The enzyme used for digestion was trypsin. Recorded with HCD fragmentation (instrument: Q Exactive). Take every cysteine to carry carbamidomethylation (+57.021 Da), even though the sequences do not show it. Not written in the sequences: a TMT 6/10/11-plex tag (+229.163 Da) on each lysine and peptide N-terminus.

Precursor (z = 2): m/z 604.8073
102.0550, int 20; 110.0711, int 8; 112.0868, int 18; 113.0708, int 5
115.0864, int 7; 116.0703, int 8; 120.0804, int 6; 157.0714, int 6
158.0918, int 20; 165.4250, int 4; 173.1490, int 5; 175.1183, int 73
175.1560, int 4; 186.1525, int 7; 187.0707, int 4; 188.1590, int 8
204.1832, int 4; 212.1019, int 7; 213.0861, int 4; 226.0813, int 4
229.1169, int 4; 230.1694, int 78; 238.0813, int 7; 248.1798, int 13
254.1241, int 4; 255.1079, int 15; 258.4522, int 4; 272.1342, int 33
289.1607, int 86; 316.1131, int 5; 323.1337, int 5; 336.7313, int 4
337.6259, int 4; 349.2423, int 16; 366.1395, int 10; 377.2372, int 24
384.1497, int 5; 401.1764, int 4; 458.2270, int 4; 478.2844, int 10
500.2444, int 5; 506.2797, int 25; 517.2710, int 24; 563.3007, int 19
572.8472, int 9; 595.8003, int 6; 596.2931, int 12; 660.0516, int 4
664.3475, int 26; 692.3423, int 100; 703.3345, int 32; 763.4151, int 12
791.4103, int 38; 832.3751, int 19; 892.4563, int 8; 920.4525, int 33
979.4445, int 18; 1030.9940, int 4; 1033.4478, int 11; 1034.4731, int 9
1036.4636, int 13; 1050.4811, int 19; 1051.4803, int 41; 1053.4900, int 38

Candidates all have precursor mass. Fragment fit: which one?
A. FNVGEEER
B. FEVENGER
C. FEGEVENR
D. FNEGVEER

The answer is C.

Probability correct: 0.99
Peak annotations:
102.0550	immonium E
112.0868	immonium R-NH3
120.0804	immonium F
158.0918	y1-NH3
175.1183	y1
187.0707	EG internal
229.1169	EV internal
230.1694	cleaved tag
272.1342	y2-NH3
289.1607	y2
316.1131	EGE internal
349.2423	a1
377.2372	b1
401.1764	y3-NH3
478.2844	a2
500.2444	y4-NH3
506.2797	b2
517.2710	y4
563.3007	b3
595.8003	p-H2O++
596.2931	p-NH3++
664.3475	a4
692.3423	b4
703.3345	y6
763.4151	a5
791.4103	b5
832.3751	y7
892.4563	a6
920.4525	b6